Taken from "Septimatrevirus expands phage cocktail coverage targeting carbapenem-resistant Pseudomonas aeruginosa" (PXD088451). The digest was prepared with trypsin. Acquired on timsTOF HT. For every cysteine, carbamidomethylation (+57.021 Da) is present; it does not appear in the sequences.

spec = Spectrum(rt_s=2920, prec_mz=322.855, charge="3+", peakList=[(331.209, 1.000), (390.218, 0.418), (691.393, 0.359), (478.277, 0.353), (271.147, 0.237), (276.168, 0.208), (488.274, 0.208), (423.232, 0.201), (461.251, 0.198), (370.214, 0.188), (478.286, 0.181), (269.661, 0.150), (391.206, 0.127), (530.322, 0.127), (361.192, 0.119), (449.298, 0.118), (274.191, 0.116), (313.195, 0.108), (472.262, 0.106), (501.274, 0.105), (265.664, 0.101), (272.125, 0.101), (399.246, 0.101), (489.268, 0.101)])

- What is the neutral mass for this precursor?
  965.543 Da; that is (m/z − 1.00728) times 3.

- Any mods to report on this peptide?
  Negative.

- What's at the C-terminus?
  It is arginine (R).

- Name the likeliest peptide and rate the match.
  FKNVFGVR
Est. probability: 98%

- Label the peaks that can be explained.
  274.191 (y2+), 276.168 (b2+), 331.209 (y3+), 390.218 (b3+), 461.251 (y4-NH3+), 472.262 (b4-NH3+), 478.277 (y4+), 691.393 (y6+)